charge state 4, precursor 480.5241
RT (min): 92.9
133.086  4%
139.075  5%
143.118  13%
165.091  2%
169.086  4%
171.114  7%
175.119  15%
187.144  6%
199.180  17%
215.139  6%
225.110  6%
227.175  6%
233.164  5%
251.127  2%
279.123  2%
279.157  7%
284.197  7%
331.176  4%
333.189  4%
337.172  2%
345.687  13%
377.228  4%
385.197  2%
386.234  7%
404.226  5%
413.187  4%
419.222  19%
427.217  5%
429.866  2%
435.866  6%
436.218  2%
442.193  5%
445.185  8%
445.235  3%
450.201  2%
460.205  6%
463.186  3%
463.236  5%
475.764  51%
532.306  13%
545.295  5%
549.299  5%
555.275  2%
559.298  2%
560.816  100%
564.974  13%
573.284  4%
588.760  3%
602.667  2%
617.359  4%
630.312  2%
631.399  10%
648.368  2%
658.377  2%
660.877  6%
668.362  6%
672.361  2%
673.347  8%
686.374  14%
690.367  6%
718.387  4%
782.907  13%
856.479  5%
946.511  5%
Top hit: IIKEDSLGILFPFRDR
Reliability: 0.99
Modifications: none
Formula: C89H143N23O24
Theoretical neutral mass: 1918.0676 Da
Error: -0.2 ppm
Source protein: Sal-like protein 1 (SALL1, Q9NSC2)
Taxon: Homo sapiens
Assigned peaks:
| m/z | ion |
|---|---|
| 560.816 | y9^2 |
| 475.764 | y7^2 |
| 419.222 | y6^2 |
| 199.180 | a2 |
| 175.119 | y1 |
| 686.374 | b6 |
| 345.687 | y5^2 |
| 143.118 | int. LG-28 |
| 532.306 | y8^2 |
| 782.907 | y13^2 |
| 564.974 | y14^3 |
| 673.347 | y5-17 |
| 171.114 | int. LG |
| 284.197 | int. LGI |
| 227.175 | b2 |
| 660.877 | y11^2 |
| 460.205 | int. KEDS |
| 690.367 | y5 |
| 668.362 | b6-18 |
| 856.479 | b8 |
| 718.387 | y12^2 |
| 617.359 | y10^2 |
| 337.172 | y5-17^2 |
| 672.361 | y5-18 |
| 658.377 | a6 |
| 602.667 | y15^3 |

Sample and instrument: Organism: Homo sapiens. Recorded for this sample: strain: U2OS; treatment: untreated; time: 0 h; extract: His10-SUMO-2 conjugate purification (denaturing). The protease here was trypsin. Fragmentation technique: HCD.